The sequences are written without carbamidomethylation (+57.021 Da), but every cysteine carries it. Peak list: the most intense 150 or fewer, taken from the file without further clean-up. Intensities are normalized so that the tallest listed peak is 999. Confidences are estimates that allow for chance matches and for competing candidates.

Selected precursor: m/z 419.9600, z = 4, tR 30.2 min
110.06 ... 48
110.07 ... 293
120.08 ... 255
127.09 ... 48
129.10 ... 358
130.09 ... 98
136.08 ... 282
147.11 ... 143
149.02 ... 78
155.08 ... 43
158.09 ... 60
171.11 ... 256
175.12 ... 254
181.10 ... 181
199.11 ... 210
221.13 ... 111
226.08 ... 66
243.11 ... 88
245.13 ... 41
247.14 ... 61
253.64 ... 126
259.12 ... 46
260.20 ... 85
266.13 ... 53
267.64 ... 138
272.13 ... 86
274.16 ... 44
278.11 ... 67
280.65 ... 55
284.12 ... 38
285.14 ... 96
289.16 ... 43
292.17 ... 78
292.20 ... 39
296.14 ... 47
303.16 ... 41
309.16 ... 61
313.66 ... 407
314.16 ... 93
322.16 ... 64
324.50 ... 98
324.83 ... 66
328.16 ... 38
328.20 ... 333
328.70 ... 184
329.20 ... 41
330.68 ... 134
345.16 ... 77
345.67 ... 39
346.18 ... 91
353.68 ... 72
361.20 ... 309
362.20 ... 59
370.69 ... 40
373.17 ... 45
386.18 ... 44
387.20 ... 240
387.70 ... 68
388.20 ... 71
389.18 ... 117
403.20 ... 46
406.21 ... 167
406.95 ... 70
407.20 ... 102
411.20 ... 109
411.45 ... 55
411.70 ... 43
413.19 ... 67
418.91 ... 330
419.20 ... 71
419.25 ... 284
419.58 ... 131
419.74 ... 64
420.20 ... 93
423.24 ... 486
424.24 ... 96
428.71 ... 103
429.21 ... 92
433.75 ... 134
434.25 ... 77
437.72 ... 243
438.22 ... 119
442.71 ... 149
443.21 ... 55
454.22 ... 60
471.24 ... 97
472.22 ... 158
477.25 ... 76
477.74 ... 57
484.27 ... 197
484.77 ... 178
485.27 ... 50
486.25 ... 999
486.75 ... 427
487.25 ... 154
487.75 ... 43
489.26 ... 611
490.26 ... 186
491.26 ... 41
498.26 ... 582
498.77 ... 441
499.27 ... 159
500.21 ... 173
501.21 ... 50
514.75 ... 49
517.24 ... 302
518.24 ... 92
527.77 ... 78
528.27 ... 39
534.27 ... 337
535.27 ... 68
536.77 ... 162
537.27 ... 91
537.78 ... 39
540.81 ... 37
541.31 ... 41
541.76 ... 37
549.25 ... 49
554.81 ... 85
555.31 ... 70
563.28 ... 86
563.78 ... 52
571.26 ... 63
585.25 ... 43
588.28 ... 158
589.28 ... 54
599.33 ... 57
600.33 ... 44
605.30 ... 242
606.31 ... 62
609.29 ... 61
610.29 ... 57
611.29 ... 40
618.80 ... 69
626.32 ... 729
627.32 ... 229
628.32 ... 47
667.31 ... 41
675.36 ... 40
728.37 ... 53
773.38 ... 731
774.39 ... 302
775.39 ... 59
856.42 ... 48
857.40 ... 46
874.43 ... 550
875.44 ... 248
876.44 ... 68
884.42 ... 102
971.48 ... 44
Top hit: KYNQATPTFHQWR (strong)
Modified residues: none; Formula: C77H109N23O20; Calculated monoisotopic mass: 1675.8219 Da; Precursor mass error: -6.6 ppm; Matched intensity: 60%; Backbone bonds with an ion: 11 of 12; Order taken from the database: K1-Y2
Annotated peaks: 486.25 -> y7^2+; 773.38 -> y5; 626.32 -> y4; 489.26 -> y3; 874.43 -> y6; 486.75 -> y7^2+ iso1; 313.66 -> y4^2+; 534.27 -> b4; 361.20 -> y2; 517.24 -> b4-NH3; 774.39 -> y5 iso1; 110.07 -> imm. H; 136.08 -> imm. Y; 171.11 -> TP-CO internal; 120.08 -> imm. F; 175.12 -> y1; 875.44 -> y6 iso1; 437.72 -> y6^2+; 605.30 -> b5; 387.20 -> y5^2+; 627.32 -> y4 iso1; 199.11 -> TP internal; 490.26 -> y3 iso1; 181.10 -> TP-H2O internal; 406.21 -> b3; 536.77 -> y8^2+; 588.28 -> b5-NH3; 487.25 -> y7^2+ iso2; 267.64 -> b4^2+; 438.22 -> y6^2+ iso1; 389.18 -> b3-NH3; 428.71 -> y6-H2O^2+; 324.50 -> y7^3+; 471.24 -> y3-H2O; 285.14 -> FH internal; 314.16 -> y4^2+ iso1; 518.24 -> b4-NH3 iso1; 429.21 -> y6-H2O^2+ iso1; 537.27 -> y8^2+ iso1; 243.11 -> NQ internal; 563.28 -> y9-H2O^2+; 292.17 -> b2; 527.77 -> y8-H2O^2+; 345.16 -> b6-NH3^2+; 353.68 -> b6^2+; 387.70 -> y5^2+ iso1; 535.27 -> b4 iso1; 876.44 -> y6 iso2; 413.19 -> FHQ internal; 278.11 -> YN internal; 324.83 -> y7^3+ iso1; 606.31 -> b5 iso1; 609.29 -> y4-NH3; 158.09 -> y1-NH3; 775.39 -> y5 iso2; 362.20 -> y2 iso1; 589.28 -> b5-NH3 iso1; 266.13 -> HQ internal; 563.78 -> y9-H2O^2+ iso1; 856.42 -> y6-H2O; 628.32 -> y4 iso2; 259.12 -> b4-NH3^2+; 857.40 -> y6-NH3; 274.16 -> b2-H2O; 971.48 -> y7; 386.18 -> TFH internal; 487.75 -> y7^2+ iso3; 491.26 -> y3 iso2; 303.16 -> b5^2+; 611.29 -> PTFHQ internal; 528.27 -> y8-H2O^2+ iso1; 345.67 -> b6-NH3^2+ iso1

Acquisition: Source organism: Homo sapiens. Fragmentation = HCD.